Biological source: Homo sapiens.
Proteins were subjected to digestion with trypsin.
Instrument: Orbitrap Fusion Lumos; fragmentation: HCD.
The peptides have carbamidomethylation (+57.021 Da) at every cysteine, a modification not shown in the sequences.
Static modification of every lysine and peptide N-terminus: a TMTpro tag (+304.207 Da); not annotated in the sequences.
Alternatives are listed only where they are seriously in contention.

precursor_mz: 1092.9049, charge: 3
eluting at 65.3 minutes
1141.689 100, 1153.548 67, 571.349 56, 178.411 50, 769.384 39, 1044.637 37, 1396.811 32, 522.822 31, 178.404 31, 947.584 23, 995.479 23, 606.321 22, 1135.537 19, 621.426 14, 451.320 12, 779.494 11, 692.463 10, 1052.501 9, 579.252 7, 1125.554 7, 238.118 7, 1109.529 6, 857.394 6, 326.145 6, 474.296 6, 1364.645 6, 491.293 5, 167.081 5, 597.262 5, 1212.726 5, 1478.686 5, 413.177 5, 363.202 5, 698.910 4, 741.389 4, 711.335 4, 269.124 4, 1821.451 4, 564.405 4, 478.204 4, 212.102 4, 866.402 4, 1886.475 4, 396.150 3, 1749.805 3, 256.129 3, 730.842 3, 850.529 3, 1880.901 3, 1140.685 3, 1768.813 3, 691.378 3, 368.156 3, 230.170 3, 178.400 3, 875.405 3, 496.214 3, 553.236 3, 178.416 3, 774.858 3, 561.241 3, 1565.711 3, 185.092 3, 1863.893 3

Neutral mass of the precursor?
3275.693 Da = 3 × (m/z − 1.00728).

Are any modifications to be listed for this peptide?
The answer is no.

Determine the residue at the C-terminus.
It is lysine (K).

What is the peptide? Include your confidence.
WDYPEGTPNGGSTTLPSAPPPASAGLK (99%)

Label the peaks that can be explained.
ion	m/z
y1+	451.320
y2+	564.405
y3+	621.426
y4+	692.463
y5+	779.494
y6+	850.529
y7+	947.584
y7++	474.296
y8+	1044.637
y8++	522.822
y9+	1141.689
y9++	571.349
y10+	1212.726
y12+	1396.811
y12++	698.910
b1+	491.293
b2+	606.321
b3+	769.384
b5+	995.479
b6+	1052.501
b7+	1153.548
b9+	1364.645
b11+	1478.686
b12+	1565.711
b15+	1880.901
b7-H2O+	1135.537
b14-H2O+	1749.805
a3+	741.389
a7+	1125.554
int PS-H2O	167.081
int PS	185.092
int PN	212.102
int GTP-H2O	238.118
int GTP	256.129
int PNG	269.124
int PNGG	326.145
int APPP	363.202
int PNGGS	413.177

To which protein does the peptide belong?
Negative regulator of P-body association (NBDY, A0A0U1RRE5), residues 34 to 60.

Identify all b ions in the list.
b1, b2, b3, b5, b6, b7, b9, b11, b12 and b15.